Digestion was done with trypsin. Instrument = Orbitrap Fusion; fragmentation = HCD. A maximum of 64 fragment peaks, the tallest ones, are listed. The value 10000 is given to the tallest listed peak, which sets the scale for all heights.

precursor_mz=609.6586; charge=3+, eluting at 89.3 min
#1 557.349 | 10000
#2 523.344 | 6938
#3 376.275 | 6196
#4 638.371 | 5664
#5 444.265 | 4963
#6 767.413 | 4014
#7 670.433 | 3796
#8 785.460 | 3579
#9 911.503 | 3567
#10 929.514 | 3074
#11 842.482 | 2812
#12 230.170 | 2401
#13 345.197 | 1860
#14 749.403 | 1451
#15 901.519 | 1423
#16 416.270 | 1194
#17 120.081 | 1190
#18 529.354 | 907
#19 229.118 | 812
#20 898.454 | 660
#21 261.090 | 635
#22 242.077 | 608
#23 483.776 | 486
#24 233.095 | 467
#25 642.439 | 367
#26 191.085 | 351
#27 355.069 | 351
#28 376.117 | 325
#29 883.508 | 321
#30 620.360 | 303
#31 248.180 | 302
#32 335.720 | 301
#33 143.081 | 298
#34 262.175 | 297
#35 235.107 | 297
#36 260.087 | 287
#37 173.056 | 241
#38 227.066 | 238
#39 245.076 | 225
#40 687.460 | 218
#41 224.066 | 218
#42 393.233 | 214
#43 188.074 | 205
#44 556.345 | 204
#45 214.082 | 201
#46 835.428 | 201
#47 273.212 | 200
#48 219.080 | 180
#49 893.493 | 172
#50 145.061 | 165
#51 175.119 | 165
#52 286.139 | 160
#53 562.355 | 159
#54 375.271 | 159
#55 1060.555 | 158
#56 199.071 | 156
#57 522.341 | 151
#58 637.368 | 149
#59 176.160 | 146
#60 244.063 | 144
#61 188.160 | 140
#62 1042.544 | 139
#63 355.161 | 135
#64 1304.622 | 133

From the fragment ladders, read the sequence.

The precursor at m/z 609.6586 with charge 3+ has a neutral mass of 1825.954 Da.

y series, reading in from the C-terminus, initial value water plus a proton (19.018):
y1 376.275: +357.257 = K(+229.16)
y2 523.344: +147.069 = F
y3 638.371: +115.027 = D
y4 767.413: +129.042 = E
y5 898.454: +131.041 = M
Taking the last y ion from MH+ leaves 928.51 = a gap of unknown composition

Beginning at a proton (1.007), read the b ions from the N-terminus:
b1 345.197: +344.190 = D with the terminal +229.16
b2 444.265: +99.068 = V
b3 557.349: +113.084 = L/I
b4 670.433: +113.084 = L/I
b5 785.460: +115.027 = D
b6 842.482: +57.022 = G
b7 929.514: +87.032 = S
b8 1060.555: +131.041 = M
b10 1304.622: +244.067 = a gap (could be D + E, in either order)
How far from the last b ion to MH+ minus water? 504.33 = a gap (could be F + K(+229.16), in either order)

(tmt)-DVIIDGSMEDFK(tmt) is the matched peptide, and its calculated mass is 1825.954 Da. The steps do not tell L from I, so the letters chosen there are not shown by the ladders.

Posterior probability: 0.99
Peaks accounted for: 120.081 = immonium F, 145.061 = int GS, 173.056 = int DG, 191.085 = int SM-CO, 219.080 = int SM, 227.066 = int ED-H2O, 229.118 = int ID, 230.170 = cleaved tag, 233.095 = int ME-CO, 242.077 = int DGS-H2O, 245.076 = int ED, 260.087 = int DGS, 261.090 = int ME, 262.175 = y2^2, 286.139 = int IDG, 345.197 = b1, 376.117 = int MED, 376.275 = y1, 416.270 = a2, 444.265 = b2, 523.344 = y2, 529.354 = a3, 557.349 = b3, 620.360 = y3-H2O, 638.371 = y3, 642.439 = a4, 670.433 = b4, 749.403 = y4-H2O, 767.413 = y4, 785.460 = b5, 842.482 = b6, 898.454 = y5, 901.519 = a7, 911.503 = b7-H2O, 929.514 = b7, 1042.544 = b8-H2O, 1060.555 = b8, 1304.622 = b10